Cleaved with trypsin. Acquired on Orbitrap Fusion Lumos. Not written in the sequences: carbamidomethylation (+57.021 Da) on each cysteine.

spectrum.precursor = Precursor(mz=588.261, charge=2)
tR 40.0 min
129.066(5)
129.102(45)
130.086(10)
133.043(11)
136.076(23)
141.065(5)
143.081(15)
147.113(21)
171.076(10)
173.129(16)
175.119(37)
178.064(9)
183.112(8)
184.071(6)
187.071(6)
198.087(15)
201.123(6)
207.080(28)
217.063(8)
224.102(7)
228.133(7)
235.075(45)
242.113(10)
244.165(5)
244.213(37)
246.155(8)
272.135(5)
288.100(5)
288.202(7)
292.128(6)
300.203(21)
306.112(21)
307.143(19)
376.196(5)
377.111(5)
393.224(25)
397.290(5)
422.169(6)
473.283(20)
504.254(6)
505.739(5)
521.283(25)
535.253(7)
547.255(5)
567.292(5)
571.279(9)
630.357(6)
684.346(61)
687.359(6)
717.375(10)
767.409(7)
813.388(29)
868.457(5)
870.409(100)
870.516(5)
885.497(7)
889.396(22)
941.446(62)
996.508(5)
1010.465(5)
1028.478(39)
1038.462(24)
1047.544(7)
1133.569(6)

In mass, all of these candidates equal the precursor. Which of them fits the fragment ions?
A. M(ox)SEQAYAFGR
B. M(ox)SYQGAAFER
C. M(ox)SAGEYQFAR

Candidate C: M(ox)SAGEYQFAR. b and y ions with a match: 5 for A, 4 for B and 11 for C.

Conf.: 0.99
Marked peaks:
* 129.066 = int AG
* 136.076 = immonium Y
* 171.076 = b2-CH4SO
* 175.119 = y1
* 187.071 = int GE
* 207.080 = a2
* 217.063 = b2-H2O
* 235.075 = b2
* 242.113 = b3-CH4SO
* 246.155 = y2
* 288.100 = b3-H2O
* 292.128 = int YQ
* 306.112 = b3
* 376.196 = y3-NH3
* 393.224 = y3
* 504.254 = y4-NH3
* 505.739 = y9-H2O^2+
* 521.283 = y4
* 684.346 = y5
* 813.388 = y6
* 870.409 = y7
* 941.446 = y8
* 1010.465 = y9-H2O
* 1028.478 = y9